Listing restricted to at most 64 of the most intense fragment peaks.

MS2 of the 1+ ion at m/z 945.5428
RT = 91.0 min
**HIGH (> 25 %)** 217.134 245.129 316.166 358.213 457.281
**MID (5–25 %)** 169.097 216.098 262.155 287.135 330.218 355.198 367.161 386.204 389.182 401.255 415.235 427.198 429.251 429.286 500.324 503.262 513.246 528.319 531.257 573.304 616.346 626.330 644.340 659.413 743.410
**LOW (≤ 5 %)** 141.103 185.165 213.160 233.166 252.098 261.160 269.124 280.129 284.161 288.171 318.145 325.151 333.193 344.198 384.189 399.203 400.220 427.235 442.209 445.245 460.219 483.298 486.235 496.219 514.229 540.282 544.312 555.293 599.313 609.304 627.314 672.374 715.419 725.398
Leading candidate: SQAPFIVAL - 99%
Calculated monoisotopic mass: 944.5331 Da
Error: +2.5 ppm
Intensity explained: 21%
Bond coverage: 6 of 8
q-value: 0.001
Source protein: P3 protein (SLC10A3, P09131)
Species: Homo sapiens
Precursor neutral mass: 944.536 Da
Order not fixed by the main ion series: S1-Q2, A8-L9
Marked peaks: {"659.413": "y6", "216.098": "b2", "287.135": "b3", "384.189": "b4", "531.257": "b5", "644.340": "b6", "743.410": "b7", "367.161": "b4-NH3", "513.246": "b5-H2O", "514.229": "b5-NH3", "626.330": "b6-H2O", "627.314": "b6-NH3", "725.398": "b7-H2O", "503.262": "a5", "616.346": "a6", "715.419": "a7"}

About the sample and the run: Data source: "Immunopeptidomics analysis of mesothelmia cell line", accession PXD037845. Organism(s): Homo sapiens. The peptides were analyzed without enzymatic digestion. Instrument: Orbitrap Fusion.